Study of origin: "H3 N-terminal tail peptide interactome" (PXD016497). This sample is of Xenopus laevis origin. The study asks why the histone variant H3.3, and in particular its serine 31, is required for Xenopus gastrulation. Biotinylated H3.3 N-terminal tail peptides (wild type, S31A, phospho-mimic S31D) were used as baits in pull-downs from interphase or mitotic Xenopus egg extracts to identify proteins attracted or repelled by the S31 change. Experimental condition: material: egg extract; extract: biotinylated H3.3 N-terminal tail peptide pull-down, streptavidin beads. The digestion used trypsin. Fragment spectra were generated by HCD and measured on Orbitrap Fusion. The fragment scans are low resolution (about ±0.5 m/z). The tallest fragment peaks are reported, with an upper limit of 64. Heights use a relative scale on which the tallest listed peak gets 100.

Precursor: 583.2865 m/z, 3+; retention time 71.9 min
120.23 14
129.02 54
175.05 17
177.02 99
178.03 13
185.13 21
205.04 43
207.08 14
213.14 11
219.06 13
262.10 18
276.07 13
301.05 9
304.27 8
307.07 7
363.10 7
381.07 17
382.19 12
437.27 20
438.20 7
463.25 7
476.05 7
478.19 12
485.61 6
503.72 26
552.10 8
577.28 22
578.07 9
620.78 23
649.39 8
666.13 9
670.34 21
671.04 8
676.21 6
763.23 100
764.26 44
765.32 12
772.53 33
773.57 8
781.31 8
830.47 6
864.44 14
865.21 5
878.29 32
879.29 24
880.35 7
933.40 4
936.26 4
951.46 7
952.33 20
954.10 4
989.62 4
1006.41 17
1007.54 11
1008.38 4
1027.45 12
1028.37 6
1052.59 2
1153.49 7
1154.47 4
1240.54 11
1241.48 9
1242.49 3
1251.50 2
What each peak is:
175.05 → y(1)+
437.27 → y(3)+
219.06 → y(3)++
552.10 → y(4)+
666.13 → y(5)+
763.23 → y(6)+
878.29 → y(7)+
1006.41 → y(8)+
503.72 → y(8)++
1153.49 → y(9)+
1240.54 → y(10)+
620.78 → y(10)++
670.34 → y(11)++
772.53 → y(13)++
205.04 → b(2)+
262.10 → b(3)+
177.02 → a(2)+
438.20 → y(3)+ iso1
764.26 → y(6)+ iso1
1007.54 → y(8)+ iso1
1154.47 → y(9)+ iso1
1241.48 → y(10)+ iso1
Hits:
1. GFGFVSFKDPNDYVR, 0.99
Modifications: none
Molecular formula: C82H114N20O23
Monoisotopic mass: 1746.8366 Da
Precursor mass error: +0.6 ppm
Explained intensity: 56%
Bonds covered: 12 of 14
From protein: RNA-binding protein 42 (rbm42.L, A1L2K5)
Taxon: Xenopus laevis
Measured neutral mass: 1746.838 Da
Order not shown by the fragments: G1-F2, Y13-V14